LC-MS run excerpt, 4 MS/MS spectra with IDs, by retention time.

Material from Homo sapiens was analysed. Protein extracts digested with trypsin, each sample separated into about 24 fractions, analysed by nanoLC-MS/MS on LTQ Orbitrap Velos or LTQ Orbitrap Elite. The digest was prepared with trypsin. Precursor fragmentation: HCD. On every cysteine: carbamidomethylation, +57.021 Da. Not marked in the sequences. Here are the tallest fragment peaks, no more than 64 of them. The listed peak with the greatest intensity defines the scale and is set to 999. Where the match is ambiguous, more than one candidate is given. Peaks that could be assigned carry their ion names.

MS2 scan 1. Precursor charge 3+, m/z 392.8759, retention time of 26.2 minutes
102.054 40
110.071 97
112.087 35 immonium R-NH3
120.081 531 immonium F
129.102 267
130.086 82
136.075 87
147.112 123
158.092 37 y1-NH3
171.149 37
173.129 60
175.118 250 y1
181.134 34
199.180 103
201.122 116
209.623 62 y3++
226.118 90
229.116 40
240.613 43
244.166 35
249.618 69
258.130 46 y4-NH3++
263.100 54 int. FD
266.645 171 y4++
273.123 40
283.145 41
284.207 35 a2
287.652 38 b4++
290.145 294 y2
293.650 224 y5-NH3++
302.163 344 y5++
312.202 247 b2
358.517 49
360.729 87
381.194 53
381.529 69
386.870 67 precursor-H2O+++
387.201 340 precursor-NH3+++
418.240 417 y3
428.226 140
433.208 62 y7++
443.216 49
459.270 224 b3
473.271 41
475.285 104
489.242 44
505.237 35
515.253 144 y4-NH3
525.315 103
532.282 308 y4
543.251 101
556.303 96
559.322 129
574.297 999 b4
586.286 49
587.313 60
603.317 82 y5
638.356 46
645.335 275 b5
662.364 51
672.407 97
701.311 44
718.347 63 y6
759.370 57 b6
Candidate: (ac)-RLFDANKDR (confidence 99%)
Modified residues: acetylation on the N-terminus; Matched intensity: 65%; Cleavages seen: 7 of 8; Residues the ladder does not order: R1-L2

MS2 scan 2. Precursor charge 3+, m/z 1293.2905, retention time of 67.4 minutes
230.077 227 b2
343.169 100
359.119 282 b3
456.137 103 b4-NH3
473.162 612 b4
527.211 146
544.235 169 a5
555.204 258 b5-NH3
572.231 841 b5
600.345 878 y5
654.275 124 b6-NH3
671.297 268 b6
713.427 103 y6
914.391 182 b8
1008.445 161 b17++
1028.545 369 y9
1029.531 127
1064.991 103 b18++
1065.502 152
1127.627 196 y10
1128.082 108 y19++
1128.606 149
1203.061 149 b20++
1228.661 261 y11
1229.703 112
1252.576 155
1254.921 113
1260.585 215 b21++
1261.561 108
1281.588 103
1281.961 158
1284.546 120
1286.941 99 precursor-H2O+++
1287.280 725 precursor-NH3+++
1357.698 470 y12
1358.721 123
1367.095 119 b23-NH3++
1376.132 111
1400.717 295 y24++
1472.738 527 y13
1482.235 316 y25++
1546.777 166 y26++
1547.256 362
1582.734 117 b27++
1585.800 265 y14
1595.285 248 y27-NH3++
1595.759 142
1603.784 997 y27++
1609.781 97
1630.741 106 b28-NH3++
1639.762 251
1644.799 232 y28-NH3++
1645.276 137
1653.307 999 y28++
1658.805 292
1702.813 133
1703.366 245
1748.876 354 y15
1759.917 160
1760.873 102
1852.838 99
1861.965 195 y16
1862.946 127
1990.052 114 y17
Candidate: DNENVVNEYSSELEKHQLYIDETVNSNIPTNLR as its M+1 isotope (confidence 90%)
Modified residues: none; Matched intensity: 75%; Cleavages seen: 20 of 32; Residues the ladder does not order: D1-N2, S10-E14, K15-H16, N25-N27, P29-R33

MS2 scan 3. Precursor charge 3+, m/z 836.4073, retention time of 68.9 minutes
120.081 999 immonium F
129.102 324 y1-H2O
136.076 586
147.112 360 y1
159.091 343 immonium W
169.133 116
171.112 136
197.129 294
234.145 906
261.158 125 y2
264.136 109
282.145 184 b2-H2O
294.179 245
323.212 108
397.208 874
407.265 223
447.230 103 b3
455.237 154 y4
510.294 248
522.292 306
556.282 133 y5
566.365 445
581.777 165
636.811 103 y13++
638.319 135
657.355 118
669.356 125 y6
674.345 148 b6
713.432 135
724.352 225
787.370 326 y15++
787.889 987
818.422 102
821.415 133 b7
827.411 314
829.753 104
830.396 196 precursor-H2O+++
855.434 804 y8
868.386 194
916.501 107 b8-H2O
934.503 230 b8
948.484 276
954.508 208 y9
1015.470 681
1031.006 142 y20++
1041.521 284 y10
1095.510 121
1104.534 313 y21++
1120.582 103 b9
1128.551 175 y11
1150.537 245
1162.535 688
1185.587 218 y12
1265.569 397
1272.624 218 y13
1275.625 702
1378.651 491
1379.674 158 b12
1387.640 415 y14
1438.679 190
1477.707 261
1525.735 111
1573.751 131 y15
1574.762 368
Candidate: (ac)-EKFGAVFLWDSGSSVGEITGHNK (confidence 99%)
Modified residues: acetylation on the N-terminus; Matched intensity: 38%; Cleavages seen: 17 of 22; Residues the ladder does not order: E1-K2, G4-V6, G16-E17, G20-H21

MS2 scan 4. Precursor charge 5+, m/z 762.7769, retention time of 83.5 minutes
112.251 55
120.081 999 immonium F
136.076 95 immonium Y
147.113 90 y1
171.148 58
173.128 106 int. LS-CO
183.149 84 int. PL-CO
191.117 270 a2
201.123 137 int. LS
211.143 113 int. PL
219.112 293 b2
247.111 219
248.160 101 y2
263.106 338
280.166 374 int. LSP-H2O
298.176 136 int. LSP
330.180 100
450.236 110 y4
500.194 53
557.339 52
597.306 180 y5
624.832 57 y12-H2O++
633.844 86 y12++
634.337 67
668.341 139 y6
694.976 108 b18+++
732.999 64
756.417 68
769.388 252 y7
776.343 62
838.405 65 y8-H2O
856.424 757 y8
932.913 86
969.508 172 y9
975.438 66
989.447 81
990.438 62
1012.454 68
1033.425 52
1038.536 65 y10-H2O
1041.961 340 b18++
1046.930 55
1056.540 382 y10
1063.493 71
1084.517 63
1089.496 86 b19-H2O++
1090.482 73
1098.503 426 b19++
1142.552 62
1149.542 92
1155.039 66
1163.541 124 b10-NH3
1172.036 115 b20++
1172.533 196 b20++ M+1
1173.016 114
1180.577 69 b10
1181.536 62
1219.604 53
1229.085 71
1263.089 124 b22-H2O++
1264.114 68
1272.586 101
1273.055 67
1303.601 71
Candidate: FATTFYQHLADSKNDNDNIFLSPLSISTAFAMTK as its M+1 isotope (confidence 90%)
Modified residues: none; Matched intensity: 72%; Cleavages seen: 15 of 33; Residues the ladder does not order: F1-A2, T3-A10, D11-N18, L21-S22, P23-L24, A31-M32